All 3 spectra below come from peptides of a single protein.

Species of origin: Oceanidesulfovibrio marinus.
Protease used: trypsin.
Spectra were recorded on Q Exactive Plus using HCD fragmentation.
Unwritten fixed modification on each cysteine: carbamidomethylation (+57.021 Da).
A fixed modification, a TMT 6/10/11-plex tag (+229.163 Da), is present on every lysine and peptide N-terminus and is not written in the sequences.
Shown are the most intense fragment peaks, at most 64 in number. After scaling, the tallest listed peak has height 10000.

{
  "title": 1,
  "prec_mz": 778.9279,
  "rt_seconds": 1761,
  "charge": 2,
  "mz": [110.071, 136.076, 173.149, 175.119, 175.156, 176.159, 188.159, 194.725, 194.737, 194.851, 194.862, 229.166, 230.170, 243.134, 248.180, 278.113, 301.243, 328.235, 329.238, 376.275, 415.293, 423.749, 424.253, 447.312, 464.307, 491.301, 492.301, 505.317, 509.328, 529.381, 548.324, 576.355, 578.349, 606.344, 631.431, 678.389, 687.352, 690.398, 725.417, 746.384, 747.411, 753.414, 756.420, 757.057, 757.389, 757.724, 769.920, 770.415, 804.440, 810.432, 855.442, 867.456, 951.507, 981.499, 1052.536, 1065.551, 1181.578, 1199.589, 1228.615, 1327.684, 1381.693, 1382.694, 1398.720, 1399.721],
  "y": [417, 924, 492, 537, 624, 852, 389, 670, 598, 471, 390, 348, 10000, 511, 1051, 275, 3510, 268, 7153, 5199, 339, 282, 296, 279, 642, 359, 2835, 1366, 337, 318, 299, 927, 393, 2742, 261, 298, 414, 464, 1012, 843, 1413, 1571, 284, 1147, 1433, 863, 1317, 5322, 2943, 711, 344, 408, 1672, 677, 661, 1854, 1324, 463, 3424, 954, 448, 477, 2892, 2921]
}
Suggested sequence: VYNFGGNAEK (99%)
Ion assignments: 230.170 [tag ion], 329.238 [b1], 770.415 [p-NH3++], 376.275 [y1], 301.243 [a1], 1228.615 [y9], 804.440 [y6], 492.301 [b2], 606.344 [b3], 1065.551 [y8], 951.507 [y7], 753.414 [b4], 505.317 [y2], 1181.578 [b9], 769.920 [p-H2O++], 725.417 [a4], 576.355 [y3], 136.076 [Y immonium], 810.432 [b5], 981.499 [b7], 1052.536 [b8], 464.307 [a2], 690.398 [y4], 867.456 [b6], 578.349 [a3], 278.113 [YN internal]

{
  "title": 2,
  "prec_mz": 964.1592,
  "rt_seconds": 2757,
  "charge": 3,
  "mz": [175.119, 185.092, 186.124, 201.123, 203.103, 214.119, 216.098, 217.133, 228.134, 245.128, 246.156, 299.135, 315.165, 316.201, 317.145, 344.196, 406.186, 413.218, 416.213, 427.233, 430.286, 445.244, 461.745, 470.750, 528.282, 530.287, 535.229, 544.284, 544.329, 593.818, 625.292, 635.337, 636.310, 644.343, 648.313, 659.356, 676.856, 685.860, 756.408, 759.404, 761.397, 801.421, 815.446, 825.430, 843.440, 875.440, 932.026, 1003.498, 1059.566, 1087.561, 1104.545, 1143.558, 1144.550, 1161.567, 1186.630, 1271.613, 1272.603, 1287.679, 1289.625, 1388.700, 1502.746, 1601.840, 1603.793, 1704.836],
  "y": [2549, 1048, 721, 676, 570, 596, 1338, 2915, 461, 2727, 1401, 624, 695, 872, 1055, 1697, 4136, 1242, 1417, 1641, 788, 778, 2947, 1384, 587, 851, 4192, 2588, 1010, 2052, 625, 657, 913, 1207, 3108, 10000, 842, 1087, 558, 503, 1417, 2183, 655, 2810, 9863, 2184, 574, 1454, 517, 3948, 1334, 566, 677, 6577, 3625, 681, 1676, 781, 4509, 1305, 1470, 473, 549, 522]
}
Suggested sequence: SINDPSPFVTTNVQGTQNLLECAR (99%)
Ion assignments: 659.356 [b4], 843.440 [b6], 1161.567 [y10], 1289.625 [y11], 535.229 [y4], 406.186 [y3], 1087.561 [b8], 1186.630 [b9], 648.313 [y5], 217.133 [PF-CO internal], 825.430 [b6-H2O], 245.128 [PF internal], 175.119 [y1], 875.440 [y7], 344.196 [PFV internal], 1272.603 [y11-NH3], 1003.498 [y8], 416.213 [VTTN internal], 761.397 [y6], 246.156 [y2], 216.098 [TN internal], 1104.545 [y9], 317.145 [TTN internal], 185.092 [PS internal], 544.329 [b3], 636.310 [y11-H2O++], 430.286 [b2], 1287.679 [b10], 445.244 [PFVT internal], 186.124 [NV-CO internal], 315.165 [TNV internal], 1271.613 [y11-H2O], 1144.550 [y10-NH3], 201.123 [VT internal], 815.446 [a6], 299.135 [TTN-H2O internal], 214.119 [NV internal], 528.282 [PSPFV internal], 203.103 [TT internal], 1143.558 [y10-H2O], 756.408 [b5], 1603.793 [y14], 1704.836 [y15], 1059.566 [a8], 1601.840 [b13], 228.134 [IN internal]

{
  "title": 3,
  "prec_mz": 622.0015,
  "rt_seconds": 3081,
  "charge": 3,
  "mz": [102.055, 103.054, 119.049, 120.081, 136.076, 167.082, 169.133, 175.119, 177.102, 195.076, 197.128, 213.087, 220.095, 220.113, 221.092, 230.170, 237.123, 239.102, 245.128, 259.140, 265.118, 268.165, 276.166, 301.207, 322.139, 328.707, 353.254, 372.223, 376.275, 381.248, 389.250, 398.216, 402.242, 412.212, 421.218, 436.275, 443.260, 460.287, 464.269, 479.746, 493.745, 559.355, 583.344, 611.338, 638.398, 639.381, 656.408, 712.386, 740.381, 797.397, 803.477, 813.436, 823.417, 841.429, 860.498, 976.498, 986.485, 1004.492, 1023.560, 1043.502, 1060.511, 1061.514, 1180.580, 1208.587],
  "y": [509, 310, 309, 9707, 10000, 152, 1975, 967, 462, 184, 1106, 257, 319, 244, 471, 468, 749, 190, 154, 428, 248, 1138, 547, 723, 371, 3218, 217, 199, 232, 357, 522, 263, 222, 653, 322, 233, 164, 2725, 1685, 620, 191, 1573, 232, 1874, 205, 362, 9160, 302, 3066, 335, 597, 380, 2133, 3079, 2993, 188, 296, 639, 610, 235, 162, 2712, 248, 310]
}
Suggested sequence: AYFETYGFPVAITR (99%)
Ion assignments: 136.076 [Y immonium], 120.081 [F immonium], 656.408 [y6], 328.707 [y6++], 841.429 [b5], 740.381 [b4], 860.498 [y8], 460.287 [y4], 1061.514 [b7], 823.417 [b5-H2O], 169.133 [PV-CO internal], 611.338 [b3], 464.269 [b2], 559.355 [y5], 268.165 [PVA internal], 197.128 [PV internal], 175.119 [y1], 237.123 [TY-CO internal], 301.207 [b1], 1004.492 [b6], 1023.560 [y9], 803.477 [y7], 276.166 [y2], 389.250 [y3], 102.055 [E immonium], 221.092 [YG internal], 230.170 [tag ion], 259.140 [y2-NH3], 813.436 [a5], 322.139 [TYG internal], 639.381 [y6-NH3], 381.248 [PVAI internal], 1208.587 [b8], 712.386 [a4], 986.485 [b6-H2O], 1180.580 [a8], 265.118 [TY internal], 1043.502 [b7-H2O], 436.275 [a2], 583.344 [a3], 402.242 [y7++], 638.398 [y6-H2O], 372.223 [y3-NH3], 976.498 [a6], 443.260 [y4-NH3], 245.128 [FP internal]

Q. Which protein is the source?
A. dTDP-glucose 4,6-dehydratase (rfbB, A0ABX6NBG7).

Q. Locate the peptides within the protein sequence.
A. SINDPSPFVTTNVQGTQNLLECAR (93-116), AYFETYGFPVAITR (166-179), VYNFGGNAEK (241-250).

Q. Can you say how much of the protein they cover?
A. 48 of the 340 residues, or 14%.